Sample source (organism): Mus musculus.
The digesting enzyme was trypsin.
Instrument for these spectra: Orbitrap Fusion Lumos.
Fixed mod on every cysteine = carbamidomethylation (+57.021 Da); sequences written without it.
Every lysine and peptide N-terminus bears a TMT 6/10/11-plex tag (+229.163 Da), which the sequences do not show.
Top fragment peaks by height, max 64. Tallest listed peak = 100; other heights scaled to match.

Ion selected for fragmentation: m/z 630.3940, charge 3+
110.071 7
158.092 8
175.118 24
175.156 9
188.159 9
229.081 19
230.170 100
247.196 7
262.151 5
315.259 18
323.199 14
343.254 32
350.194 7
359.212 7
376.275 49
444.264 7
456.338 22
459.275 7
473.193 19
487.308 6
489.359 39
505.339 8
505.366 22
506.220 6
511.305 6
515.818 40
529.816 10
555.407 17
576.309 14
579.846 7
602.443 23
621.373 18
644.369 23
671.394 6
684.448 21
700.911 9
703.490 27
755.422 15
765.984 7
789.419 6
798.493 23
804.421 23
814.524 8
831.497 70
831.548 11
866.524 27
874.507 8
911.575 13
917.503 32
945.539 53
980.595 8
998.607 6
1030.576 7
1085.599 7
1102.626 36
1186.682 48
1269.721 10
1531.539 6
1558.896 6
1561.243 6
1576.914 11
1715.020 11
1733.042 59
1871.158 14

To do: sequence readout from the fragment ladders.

Precursor m/z = 630.3940, charge = 3+, neutral mass = 1888.160 Da.

Starting from water plus a proton (19.018), the y series reads from the C-terminus:
y1 376.275: +357.257 = K(+229.16)
y2 489.359: +113.084 = L/I
y3 602.443: +113.084 = L/I
y4 703.490: +101.047 = T
y5 831.548: +128.058 = Q
Last y ion to MH+: 1057.62 = an unread stretch

Beginning at a proton (1.007), read the b ions from the N-terminus:
b1 359.212: +358.205 = E with the terminal +229.16
b3 831.497: +472.285 = perhaps D + K(+229.16) (order unknown)
b4 945.539: +114.042 = N
b6 1186.682: +241.143 = perhaps L/I + Q (order unknown)

From b 945.539, y 831.548 and the neutral mass: 113.09 = L/I

Putting the steps together: E(472.285 Da)NLQTLLK. This is not a full sequence. Mass does not tell L from I, so L stands for either.

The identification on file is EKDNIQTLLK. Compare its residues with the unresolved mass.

Gap 472.285 -> K(tmt)D (472.285)
Whole peptide: calculated 1888.160 Da, measured 1888.160.

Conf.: almost certain, 99%
Identified fragments: 230.170: tag ion; 359.212: b1; 376.275: y1; 489.359: y2; 529.816: b5^2+; 602.443: y3; 644.369: b7^2+; 700.911: b8^2+; 703.490: y4; 765.984: y9^2+; 814.524: y5-NH3; 831.497: b3; 831.548: y5; 945.539: b4; 1186.682: b6; 1269.721: b7-H2O